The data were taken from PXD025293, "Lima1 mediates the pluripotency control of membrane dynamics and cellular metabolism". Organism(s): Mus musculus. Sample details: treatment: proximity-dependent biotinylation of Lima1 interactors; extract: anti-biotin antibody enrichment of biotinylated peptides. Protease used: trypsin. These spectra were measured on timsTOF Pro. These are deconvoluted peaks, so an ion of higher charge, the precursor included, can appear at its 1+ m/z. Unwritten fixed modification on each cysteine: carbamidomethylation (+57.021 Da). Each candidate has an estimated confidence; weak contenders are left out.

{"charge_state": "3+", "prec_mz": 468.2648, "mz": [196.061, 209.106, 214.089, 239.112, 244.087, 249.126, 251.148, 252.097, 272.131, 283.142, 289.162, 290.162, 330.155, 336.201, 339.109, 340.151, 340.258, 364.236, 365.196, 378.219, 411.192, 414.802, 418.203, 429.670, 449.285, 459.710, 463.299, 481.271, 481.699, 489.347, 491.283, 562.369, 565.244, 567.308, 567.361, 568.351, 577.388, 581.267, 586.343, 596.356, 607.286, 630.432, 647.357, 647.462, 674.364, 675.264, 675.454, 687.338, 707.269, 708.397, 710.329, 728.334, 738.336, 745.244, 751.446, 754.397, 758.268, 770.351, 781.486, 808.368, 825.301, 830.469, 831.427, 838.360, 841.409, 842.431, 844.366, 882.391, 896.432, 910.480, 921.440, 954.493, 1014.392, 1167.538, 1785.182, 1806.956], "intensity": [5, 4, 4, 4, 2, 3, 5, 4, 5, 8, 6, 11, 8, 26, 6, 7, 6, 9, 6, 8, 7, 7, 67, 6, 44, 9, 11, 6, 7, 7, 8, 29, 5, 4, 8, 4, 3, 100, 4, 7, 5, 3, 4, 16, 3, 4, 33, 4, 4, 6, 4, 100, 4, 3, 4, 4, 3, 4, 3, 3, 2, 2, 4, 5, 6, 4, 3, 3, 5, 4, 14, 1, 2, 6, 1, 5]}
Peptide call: VVHLILFYENR
Estimated confidence: 0.99
Mods: none
Formula: C67H103N17O16
Calculated mass: 1401.7769 Da
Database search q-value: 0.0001
From protein: MMS19 nucleotide excision repair protein homolog (Mms19, Q9D071)
Protein's organism: Mus musculus
Neutral mass: 1401.773 Da
Peak assignments: y2 (289.162) | y3 (418.203) | y4 (581.267) | y5 (728.334) | y6 (841.409) | y7 (954.493) | b3 (336.201) | b4 (449.285) | b5 (562.369) | b6 (675.454) | y2-NH3 (272.131) | y5-H2O (710.329) | a6 (647.462) | internal HL (251.148) | internal LIL (340.258) | internal VHLI (463.299)